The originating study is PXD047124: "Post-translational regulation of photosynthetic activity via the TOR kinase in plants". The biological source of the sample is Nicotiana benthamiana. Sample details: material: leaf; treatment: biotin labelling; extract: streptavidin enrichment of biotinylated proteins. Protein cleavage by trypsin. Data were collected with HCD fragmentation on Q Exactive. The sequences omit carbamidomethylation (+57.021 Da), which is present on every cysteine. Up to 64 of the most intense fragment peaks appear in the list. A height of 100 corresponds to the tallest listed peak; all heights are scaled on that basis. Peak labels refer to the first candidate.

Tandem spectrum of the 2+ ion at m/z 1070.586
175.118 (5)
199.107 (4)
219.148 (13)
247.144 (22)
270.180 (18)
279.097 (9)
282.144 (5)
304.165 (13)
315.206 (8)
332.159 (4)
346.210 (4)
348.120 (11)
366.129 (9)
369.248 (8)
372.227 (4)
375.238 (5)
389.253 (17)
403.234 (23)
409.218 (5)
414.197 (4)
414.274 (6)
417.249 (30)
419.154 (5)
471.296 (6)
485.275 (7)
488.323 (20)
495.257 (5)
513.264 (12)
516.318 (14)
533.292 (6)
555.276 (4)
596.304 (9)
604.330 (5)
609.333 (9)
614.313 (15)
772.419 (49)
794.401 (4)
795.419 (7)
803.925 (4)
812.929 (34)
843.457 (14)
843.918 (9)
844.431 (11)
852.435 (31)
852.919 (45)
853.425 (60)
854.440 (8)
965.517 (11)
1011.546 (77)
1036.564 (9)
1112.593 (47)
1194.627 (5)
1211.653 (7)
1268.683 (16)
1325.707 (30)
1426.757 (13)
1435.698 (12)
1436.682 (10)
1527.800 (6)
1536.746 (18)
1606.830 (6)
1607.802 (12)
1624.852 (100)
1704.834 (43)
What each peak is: -
First choice: not identified
Precursor neutral mass: 2139.157 Da